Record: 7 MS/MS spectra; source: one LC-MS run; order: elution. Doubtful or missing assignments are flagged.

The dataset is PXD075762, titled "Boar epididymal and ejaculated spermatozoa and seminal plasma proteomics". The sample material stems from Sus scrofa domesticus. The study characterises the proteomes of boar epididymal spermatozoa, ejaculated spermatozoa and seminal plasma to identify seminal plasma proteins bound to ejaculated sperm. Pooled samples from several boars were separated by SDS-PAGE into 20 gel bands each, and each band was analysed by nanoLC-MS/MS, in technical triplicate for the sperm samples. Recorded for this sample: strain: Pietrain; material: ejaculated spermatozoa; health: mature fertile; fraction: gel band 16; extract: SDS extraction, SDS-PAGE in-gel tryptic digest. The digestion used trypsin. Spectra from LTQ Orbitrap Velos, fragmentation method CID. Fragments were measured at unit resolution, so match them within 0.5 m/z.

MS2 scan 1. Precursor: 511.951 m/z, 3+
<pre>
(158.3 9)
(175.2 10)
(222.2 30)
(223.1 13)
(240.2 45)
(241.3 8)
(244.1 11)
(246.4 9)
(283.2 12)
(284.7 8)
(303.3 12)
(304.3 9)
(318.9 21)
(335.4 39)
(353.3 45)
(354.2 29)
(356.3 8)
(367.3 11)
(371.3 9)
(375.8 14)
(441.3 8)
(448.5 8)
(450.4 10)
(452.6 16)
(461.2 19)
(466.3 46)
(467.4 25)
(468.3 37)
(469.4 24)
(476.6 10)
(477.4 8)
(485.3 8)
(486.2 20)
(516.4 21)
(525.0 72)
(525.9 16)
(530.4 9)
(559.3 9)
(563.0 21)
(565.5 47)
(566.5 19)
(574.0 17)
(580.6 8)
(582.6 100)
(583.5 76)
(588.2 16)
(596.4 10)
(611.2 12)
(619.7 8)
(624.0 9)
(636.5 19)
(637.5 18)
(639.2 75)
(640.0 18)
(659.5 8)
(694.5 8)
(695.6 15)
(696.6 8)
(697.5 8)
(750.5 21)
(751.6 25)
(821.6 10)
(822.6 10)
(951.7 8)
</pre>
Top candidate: EKLN(deam)QVANAVYKR, 80% or EKLNQ(deam)VANAVYKR, 10% or EKLNQVAN(deam)AVYKR, 10%
These differ only in where the modification sits.
Annotated peaks, taking the likeliest candidate: 175.2 = y1+, 240.2 = b2-H2O+, 283.2 = y4++, 303.3 = y2+, 318.9 = y5++, 353.3 = b3-H2O+, 371.3 = b3+, 375.8 = y6++, 461.2 = y8++, 466.3 = y3+, 468.3 = b4-H2O+, 485.3 = b9++, 486.2 = b4+, 525.0 = y9++, 565.5 = y4+, 566.5 = y4+ 13C, 582.6 = y10++, 596.4 = b5-H2O+, 636.5 = y5+, 639.2 = y11++, 750.5 = y6+, 821.6 = y7+, 951.7 = b9-H2O+

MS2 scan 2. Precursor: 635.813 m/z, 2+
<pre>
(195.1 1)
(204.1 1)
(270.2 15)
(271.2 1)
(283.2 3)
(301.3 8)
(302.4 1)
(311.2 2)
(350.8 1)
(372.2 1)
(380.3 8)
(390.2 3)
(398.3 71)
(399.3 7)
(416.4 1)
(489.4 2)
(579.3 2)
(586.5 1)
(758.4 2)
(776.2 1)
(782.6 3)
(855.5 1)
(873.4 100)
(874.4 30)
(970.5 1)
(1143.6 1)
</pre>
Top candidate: (fo)-SC(cam)GGVLRDPPGK, 90%
Annotated peaks: 283.2 = y3-H2O+, 301.3 = y3+, 372.2 = b4-H2O+, 380.3 = y4-H2O+, 390.2 = b4+, 398.3 = y4+, 399.3 = y4+ 13C, 758.4 = b7+, 782.6 = y7+, 855.5 = b8-H2O+, 873.4 = b8+, 874.4 = b8+ 13C, 970.5 = b9+

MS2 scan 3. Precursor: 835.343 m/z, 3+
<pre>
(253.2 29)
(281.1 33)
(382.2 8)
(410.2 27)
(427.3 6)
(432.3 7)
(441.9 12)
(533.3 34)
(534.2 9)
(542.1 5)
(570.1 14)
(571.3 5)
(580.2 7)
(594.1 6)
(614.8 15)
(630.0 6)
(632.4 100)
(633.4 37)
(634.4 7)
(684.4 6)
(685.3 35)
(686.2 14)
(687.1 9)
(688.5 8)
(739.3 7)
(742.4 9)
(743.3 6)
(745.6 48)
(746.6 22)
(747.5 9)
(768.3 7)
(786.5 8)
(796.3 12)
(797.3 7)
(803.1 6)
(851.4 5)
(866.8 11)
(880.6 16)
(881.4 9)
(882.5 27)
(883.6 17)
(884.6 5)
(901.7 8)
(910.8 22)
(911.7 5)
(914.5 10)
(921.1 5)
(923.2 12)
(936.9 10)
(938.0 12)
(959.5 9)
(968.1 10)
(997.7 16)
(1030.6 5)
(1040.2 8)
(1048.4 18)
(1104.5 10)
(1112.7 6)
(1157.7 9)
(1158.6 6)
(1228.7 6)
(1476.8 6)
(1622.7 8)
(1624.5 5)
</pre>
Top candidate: C(pyrocam)HEC(cam)DTKNTFAC(cam)DHIVTC(cam)PR, 75%
Annotated peaks: 253.2 = a2+, 281.1 = b2+, 382.2 = a3+, 410.2 = b3+, 432.3 = y3+, 441.9 = y7++, 533.3 = y4+, 534.2 = y4+ 13C, 570.1 = b4+, 571.3 = b4+ 13C, 614.8 = y10++, 630.0 = b10-H2O++, 632.4 = y5+, 633.4 = y5+ 13C, 685.3 = b5+, 686.2 = b5+ 13C, 688.5 = y11++, 742.4 = y18+++, 745.6 = y6+, 746.6 = y6+ 13C, 768.3 = b6-H2O+, 786.5 = b6+, 796.3 = y13++, 803.1 = b13-H2O++, 880.6 = b14++, 882.5 = y7+, 883.6 = y7+ 13C, 901.7 = y15-H2O++, 910.8 = y15++, 914.5 = b7+, 936.9 = b15++, 968.1 = y16++, 997.7 = y8+, 1048.4 = y17++, 1112.7 = y18++, 1157.7 = y9+, 1158.6 = y9+ 13C, 1228.7 = y10+, 1476.8 = y12+, 1622.7 = b13+

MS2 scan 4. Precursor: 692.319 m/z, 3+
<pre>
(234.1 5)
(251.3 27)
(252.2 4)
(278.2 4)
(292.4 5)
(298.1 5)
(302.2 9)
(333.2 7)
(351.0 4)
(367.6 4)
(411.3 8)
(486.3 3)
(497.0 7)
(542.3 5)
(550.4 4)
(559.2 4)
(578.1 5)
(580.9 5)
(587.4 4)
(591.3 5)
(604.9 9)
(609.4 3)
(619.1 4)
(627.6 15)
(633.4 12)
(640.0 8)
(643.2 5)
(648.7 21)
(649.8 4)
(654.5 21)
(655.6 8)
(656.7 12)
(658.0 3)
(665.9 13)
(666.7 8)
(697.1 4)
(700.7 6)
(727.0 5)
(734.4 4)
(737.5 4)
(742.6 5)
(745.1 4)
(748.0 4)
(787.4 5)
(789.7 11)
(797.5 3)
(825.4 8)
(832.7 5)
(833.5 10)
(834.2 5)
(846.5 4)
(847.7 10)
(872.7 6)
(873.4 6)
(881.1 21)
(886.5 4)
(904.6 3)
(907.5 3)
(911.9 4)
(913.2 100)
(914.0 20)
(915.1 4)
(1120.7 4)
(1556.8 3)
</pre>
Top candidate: LHC(cam)AGRPLSYWM(ox)TGC(cam)HL, 98%
Annotated peaks: 251.3 = b2+, 411.3 = b3+, 486.3 = y4+, 542.3 = y8++, 587.4 = y5+, 633.4 = y10-H2O++, 648.7 = b16+++ or y16-H2O+++, 734.4 = y6+, 745.1 = b12++, 797.5 = y13++, 913.2 = y15++

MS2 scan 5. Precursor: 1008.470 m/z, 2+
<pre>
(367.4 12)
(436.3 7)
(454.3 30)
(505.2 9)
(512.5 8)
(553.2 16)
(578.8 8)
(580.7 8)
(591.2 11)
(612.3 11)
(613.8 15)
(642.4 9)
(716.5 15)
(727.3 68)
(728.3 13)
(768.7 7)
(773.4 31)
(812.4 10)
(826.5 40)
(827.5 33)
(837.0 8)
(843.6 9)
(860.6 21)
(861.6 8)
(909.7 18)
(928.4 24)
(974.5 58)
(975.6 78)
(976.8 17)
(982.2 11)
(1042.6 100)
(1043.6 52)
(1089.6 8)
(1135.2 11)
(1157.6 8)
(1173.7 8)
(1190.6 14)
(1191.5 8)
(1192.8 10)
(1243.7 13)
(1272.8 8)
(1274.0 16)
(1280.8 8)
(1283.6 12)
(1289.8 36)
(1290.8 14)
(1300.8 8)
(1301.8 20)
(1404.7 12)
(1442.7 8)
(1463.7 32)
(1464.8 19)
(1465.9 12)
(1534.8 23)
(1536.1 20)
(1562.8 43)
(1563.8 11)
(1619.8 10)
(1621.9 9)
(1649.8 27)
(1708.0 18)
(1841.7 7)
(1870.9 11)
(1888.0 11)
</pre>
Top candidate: (fo)-GIAGREDVTDNSGYVSGYK, 85%
Annotated peaks: 367.4 = y3+, 436.3 = y4-H2O+, 454.3 = y4+, 578.8 = b11++, 612.3 = b6+, 716.5 = y6+, 727.3 = b7+, 728.3 = b7+ 13C, 773.4 = y7+, 826.5 = b8+, 860.6 = y8+, 861.6 = y8+ 13C, 909.7 = y17++, 974.5 = y9+, 1042.6 = b10+, 1043.6 = b10+ 13C, 1089.6 = y10+, 1190.6 = y11+, 1191.5 = y11+ 13C, 1243.7 = b12+, 1283.6 = b13-NH3+, 1289.8 = y12+, 1290.8 = y12+ 13C, 1300.8 = b13+, 1404.7 = y13+, 1463.7 = b14+, 1464.8 = b14+ 13C, 1534.8 = a15+, 1562.8 = b15+, 1563.8 = b15+ 13C, 1649.8 = b16+

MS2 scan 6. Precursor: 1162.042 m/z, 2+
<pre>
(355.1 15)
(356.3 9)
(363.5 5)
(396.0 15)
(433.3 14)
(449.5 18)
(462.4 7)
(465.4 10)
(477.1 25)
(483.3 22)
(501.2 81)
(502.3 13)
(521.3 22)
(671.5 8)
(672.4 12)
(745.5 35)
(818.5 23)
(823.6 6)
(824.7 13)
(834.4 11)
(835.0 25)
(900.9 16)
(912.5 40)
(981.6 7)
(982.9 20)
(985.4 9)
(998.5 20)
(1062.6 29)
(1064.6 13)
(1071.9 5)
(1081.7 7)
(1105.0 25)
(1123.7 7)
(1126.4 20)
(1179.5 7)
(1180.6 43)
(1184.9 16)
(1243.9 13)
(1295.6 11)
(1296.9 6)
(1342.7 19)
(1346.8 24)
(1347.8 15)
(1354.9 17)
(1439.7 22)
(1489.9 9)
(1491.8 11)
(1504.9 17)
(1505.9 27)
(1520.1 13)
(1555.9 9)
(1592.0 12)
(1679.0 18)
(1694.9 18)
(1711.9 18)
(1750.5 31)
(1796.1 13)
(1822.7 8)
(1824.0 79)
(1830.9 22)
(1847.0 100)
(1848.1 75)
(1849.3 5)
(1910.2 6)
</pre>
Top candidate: DSHHPASSFNVYFYGIPQ(deam)GAK, 90%
Annotated peaks: 477.1 = b4+, 483.3 = y5-H2O+, 501.2 = y5+, 502.3 = y5+ 13C, 671.5 = y7+, 745.5 = b13++, 834.4 = y8+, 981.6 = y9+, 1105.0 = y20++, 1179.5 = b11+, 1342.7 = b12+, 1504.9 = y13+, 1592.0 = y14+, 1679.0 = y15+, 1822.7 = b16+, 1847.0 = y17+, 1848.1 = y17+ 13C

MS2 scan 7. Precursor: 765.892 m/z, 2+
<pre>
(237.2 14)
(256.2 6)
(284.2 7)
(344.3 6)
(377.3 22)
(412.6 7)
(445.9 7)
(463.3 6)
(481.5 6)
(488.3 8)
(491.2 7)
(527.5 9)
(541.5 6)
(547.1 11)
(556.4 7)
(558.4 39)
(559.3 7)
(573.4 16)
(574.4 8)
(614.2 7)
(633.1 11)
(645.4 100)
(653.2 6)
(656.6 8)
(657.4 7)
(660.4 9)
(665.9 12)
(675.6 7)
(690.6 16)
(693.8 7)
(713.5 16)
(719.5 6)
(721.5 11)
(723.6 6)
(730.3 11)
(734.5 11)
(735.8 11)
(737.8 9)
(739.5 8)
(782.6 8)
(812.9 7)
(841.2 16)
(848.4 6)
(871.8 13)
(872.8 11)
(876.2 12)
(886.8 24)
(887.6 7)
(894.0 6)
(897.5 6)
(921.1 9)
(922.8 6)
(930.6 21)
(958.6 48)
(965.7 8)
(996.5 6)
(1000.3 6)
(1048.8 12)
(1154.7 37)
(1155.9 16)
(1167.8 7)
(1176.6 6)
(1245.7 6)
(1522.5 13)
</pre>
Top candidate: C(cam)SQ(deam)PVSILSPNSLK, 45%
Annotated peaks: 377.3 = b3+, 541.5 = y5-NH3+, 556.4 = b5-NH3+, 558.4 = y5+, 559.3 = y5+ 13C, 573.4 = b5+, 574.4 = b5+ 13C, 645.4 = y6+, 660.4 = b6+, 871.8 = y8+, 886.8 = b8+, 887.6 = b8+ 13C, 958.6 = y9+, 1154.7 = y11+, 1155.9 = y11+ 13C, 1167.8 = b11-NH3+